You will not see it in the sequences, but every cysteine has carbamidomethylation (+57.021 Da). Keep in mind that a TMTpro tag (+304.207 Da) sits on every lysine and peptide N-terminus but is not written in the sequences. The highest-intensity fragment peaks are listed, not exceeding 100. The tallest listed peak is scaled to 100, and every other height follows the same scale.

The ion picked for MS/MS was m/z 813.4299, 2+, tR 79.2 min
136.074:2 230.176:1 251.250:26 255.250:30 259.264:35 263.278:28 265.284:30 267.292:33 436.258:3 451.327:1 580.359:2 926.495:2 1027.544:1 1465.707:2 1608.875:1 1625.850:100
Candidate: MYTSCVEK
Estimated probability: 90%
Formula: C58[13C]14H118N12[15N]4O21S2 | Precursor error: +0.2 ppm | Share of listed intensity explained: 37% | Bonds covered: 5 of 7 | Neutral mass: 1624.845 Da | Order not shown by the fragments: S4-V6
Annotated peaks:
imm Y	136.074
b1	436.258
y1	451.327
y2	580.359
y5	926.495
y6	1027.544
precursor	1625.850

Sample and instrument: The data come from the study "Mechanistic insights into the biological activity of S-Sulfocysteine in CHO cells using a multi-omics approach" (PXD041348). Taxon: Cricetulus griseus. Experimental condition: run type: fraction series; strain: CHO-K1 GS; material: cells; extract: tryptic peptides, high pH reversed-phase fraction; fraction: fraction 3. Enzyme used for proteolysis: trypsin. The instrument used was timsTOF Pro.